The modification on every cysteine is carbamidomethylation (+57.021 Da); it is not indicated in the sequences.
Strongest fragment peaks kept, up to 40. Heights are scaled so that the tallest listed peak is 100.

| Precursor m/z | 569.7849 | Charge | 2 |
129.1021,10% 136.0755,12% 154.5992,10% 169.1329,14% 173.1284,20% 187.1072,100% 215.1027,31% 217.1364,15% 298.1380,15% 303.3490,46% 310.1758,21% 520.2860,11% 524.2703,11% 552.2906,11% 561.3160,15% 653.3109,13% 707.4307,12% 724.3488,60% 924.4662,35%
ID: DVTVAEVDYK [very high]
PTMs: none; Chemical formula: C50H79N11O19; Bond coverage: 5 of 9; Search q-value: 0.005; Measured neutral mass: 1137.555 Da; Residues the ladder does not order: D1-V2, T3-V4, V7-D8, Y9-K10
Ion assignments:
129.1021  y1-H2O
136.0755  Y immonium
187.1072  a2
215.1027  b2
298.1380  b3-H2O
310.1758  y2
524.2703  y4
653.3109  y5
724.3488  y6
924.4662  y8

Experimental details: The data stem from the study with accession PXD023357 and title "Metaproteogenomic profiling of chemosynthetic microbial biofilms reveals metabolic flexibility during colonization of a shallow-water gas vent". Sample conditions: organism: microbial mat metagenome (Epsilon- and Gammaproteobacteria); material: filamentous microbial biofilm; setting: shallow-water marine gas vent, about 3 m depth; extract: total protein, Laemmli buffer and urea, in-gel trypsin digest; method: label-free nanoLC-MS/MS, C18, Q Exactive HF, data-dependent acquisition. The protein sample was treated with trypsin for digestion.